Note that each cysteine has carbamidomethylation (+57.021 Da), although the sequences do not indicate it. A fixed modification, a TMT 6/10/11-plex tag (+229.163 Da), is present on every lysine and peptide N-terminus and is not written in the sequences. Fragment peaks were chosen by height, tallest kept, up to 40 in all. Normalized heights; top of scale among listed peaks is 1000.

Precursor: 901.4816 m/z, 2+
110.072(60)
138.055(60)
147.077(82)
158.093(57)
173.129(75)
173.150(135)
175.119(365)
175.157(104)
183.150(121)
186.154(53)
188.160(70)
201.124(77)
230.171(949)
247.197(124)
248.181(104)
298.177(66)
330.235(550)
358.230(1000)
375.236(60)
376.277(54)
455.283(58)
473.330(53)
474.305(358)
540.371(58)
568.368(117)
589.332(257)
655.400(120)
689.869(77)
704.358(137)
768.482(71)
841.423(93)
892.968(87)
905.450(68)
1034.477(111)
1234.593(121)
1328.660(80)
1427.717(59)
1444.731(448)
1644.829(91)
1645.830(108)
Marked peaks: 175.119 = y1 +R; 375.236 = y3 +TV; 474.305 = y4 +V; 589.332 = y5 +D; 704.358 = y6 +D; 1034.477 = y9 +SQD; 1234.593 = y11 +SI; 1444.731 = y13 +PI; 358.230 = b1 +Q; 455.283 = b2 +P; 568.368 = b3 +I; 655.400 = b4 +S; 768.482 = b5 +I; 1328.660 = b10; 1427.717 = b11 +V; 158.093 = y1-NH3; 330.235 = a1; 540.371 = a3; 892.968 = precursor-NH3^2; 173.129 = IS-CO internal; 201.124 = IS internal; 298.177 = PIS internal; 230.171 = intact tag
Best match: QPISISQDDDVTVR
Certainty: 99%
Chemical formula: C73[13C]4H129N20[15N]O28 | Monoisotopic mass: 1800.9420 Da | Precursor error: +3.7 ppm | Share of listed intensity explained: 78% | Bond coverage: 10 of 13 | Protein: Protein arginine N-methyltransferase 5 (PRMT5, A0A669EQ70) | Location: 582-595 | Measured neutral mass: 1800.949 Da

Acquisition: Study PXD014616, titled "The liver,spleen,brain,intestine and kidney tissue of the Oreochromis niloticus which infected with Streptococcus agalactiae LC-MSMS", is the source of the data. Organism of origin: Oreochromis niloticus niloticus. Experimental condition: fraction: 5. The digestion used trypsin. MS instrument: Q Exactive | fragmentation: HCD.